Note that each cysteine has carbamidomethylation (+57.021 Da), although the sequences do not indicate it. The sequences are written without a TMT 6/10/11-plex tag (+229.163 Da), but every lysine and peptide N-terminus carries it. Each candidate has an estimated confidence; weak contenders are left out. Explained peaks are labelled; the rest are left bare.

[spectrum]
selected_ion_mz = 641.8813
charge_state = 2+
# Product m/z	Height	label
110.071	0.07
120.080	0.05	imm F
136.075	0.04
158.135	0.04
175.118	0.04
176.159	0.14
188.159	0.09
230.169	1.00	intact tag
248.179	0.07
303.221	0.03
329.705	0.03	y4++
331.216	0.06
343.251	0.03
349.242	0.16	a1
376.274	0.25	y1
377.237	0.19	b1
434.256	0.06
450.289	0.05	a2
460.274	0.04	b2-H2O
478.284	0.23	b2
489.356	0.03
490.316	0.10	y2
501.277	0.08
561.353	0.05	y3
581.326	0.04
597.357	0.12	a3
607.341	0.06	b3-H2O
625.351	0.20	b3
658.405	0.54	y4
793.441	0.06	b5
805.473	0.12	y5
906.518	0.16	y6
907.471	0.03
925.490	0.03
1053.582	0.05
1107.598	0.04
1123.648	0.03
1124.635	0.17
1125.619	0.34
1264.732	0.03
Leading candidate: FTFPANK
Probability: 0.99
Alternatives: -
Modified residues: only the fixed ones | Elemental formula: C56[13C]8H97N11[15N]2O14 | Calculated mass: 1281.7487 Da | Precursor error: -0.5 ppm | Neutral mass: 1281.748 Da | Residues the ladder does not order: none

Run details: The sample derives from Nematostella vectensis. Sample conditions: material: decellularized mesoglea (extracellular matrix). The digesting enzyme was trypsin. Instrument: Q Exactive.